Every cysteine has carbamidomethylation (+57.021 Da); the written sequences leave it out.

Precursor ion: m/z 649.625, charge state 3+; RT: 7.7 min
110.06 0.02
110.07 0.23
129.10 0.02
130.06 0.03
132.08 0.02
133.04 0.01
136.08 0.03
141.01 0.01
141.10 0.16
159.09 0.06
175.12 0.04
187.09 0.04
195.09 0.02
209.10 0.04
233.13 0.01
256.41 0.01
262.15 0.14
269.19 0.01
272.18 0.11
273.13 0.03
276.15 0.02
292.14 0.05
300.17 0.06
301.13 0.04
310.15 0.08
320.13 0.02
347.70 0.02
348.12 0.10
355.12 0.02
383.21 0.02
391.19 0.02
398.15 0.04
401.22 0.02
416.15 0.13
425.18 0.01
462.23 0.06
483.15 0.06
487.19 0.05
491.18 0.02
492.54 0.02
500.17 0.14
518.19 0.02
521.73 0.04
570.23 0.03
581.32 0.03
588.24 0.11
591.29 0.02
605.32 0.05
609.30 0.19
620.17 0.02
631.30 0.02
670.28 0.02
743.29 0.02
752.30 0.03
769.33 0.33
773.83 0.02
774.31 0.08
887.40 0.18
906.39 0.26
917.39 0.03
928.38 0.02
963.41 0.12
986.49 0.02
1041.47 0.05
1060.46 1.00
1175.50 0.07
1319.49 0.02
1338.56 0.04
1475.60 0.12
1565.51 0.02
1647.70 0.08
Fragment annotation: {"y1 +R": 175.12, "y2 +S": 262.15, "y3 +E": 391.19, "y4 +A": 462.23, "y5 +F": 609.30, "y6 +C": 769.33, "y7 +H": 906.39, "y8 +G": 963.41, "y9 +P": 1060.46, "y10 +D": 1175.50, "y10++": 588.24, "y12 +HY": 1475.60, "y13++ +A": 773.83, "y14 +T": 1647.70, "y15++ +W": 917.39, "b2 +IW": 300.17, "b3 +T": 401.22, "b7": 887.40, "b9 +PG": 1041.47, "b11 +HC": 1338.56, "y6-NH3": 752.30, "y9-H2O++": 521.73, "b3-H2O": 383.21, "a2": 272.18, "int(GH)": 195.09, "int(AH)": 209.10, "int(HY-CO)": 273.13, "int(PGH)": 292.14, "int(HY)": 301.13, "int(TAH)": 310.15, "int(GHC)": 355.12, "int(HYD)": 416.15, "int(AHYD)": 487.19, "int(PGHCFA)": 670.28, "immonium H": 110.07, "immonium C(cam)": 133.04, "immonium Y": 136.08, "immonium W": 159.09}
Interpretation: IWTAHYDPGHCFAESR
Estimated confidence: near certain
Chemical formula: C87H119N25O25S
Calculated monoisotopic mass: 1945.8530 Da
Cleavages seen: 14 of 15
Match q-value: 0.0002
Order not fixed by the main ion series: H5-Y6

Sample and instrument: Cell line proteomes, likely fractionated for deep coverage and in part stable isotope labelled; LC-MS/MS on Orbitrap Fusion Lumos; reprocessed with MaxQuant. Proteolytic enzyme: trypsin. Measured on Orbitrap Fusion Lumos.